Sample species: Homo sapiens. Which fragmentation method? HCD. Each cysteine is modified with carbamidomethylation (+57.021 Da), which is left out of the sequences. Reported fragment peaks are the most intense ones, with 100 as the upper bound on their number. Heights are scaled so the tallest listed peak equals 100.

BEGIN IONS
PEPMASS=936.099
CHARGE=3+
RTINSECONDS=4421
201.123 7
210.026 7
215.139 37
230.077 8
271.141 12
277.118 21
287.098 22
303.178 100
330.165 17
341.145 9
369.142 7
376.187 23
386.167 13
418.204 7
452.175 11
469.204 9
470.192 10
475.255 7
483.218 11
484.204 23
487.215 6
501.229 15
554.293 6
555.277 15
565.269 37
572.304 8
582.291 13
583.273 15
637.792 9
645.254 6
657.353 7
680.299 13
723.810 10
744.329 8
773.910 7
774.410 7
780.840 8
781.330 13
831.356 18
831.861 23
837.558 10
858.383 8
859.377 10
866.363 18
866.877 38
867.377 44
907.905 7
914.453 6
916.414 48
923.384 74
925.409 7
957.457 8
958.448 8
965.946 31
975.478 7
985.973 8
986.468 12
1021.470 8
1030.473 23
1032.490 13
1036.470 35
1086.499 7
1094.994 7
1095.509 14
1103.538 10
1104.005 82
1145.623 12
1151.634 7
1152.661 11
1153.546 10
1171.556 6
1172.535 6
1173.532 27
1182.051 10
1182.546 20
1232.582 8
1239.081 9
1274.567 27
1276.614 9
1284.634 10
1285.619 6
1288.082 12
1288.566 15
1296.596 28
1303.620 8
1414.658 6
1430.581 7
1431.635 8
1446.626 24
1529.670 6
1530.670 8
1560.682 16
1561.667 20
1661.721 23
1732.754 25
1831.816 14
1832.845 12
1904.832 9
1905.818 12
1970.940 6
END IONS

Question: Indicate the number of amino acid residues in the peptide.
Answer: The peptide has 26 residues.

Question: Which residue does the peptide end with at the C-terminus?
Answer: R = arginine.

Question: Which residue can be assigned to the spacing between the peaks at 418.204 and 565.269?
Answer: The interval measures 147.065 and matches phenylalanine (F), residue mass 147.068.

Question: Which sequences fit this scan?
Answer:
#1 TIDNGVFEVVATNGDTHLGGEDFDQR	99%

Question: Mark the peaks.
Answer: 215.139 [b2]; 230.077 [internal-DN]; 271.141 [internal-NGV]; 277.118 [internal-FE]; 287.098 [internal-DNG]; 303.178 [y2]; 330.165 [b3]; 376.187 [internal-VFE]; 386.167 [internal-DNGV]; 418.204 [y3]; 475.255 [internal-VFEV]; 483.218 [b5-H2O]; 484.204 [b5-NH3]; 501.229 [b5]; 565.269 [y4]; 582.291 [b6-H2O]; 583.273 [b6-NH3]; 637.792 [y11^2]; 680.299 [y5]; 723.810 [y13^2]; 780.840 [y14^2]; 831.356 [y15^2]; 831.861 [y15^2 13C]; 859.377 [b8-NH3]; 866.363 [y7]; 866.877 [y16^2]; 867.377 [y16^2 13C]; 907.905 [y17-NH3^2]; 916.414 [y17^2]; 923.384 [y8]; 957.457 [b9-H2O]; 958.448 [b9-NH3]; 965.946 [y18^2]; 975.478 [b9]; 1021.470 [y19-H2O^2]; 1030.473 [y19^2]; 1036.470 [y9]; 1094.994 [y20-H2O^2]; 1104.005 [y20^2]; 1153.546 [y21^2]; 1173.532 [y10]; 1182.051 [y22^2]; 1182.546 [y22^2 13C]; 1239.081 [y23^2]; 1274.567 [y11]; 1288.082 [y24-NH3^2]; 1296.596 [y24^2]; 1446.626 [y13]; 1560.682 [y14]; 1661.721 [y15]; 1732.754 [y16]; 1831.816 [y17]

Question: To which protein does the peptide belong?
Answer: Endoplasmic reticulum chaperone BiP (HSPA5, P11021), residues 236 to 261.

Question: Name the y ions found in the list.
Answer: y2, y3, y4, y5, y7, y8, y9, y10, y11, y13, y14, y15, y16, y17, y18, y19, y20, y21, y22, y23 and y24.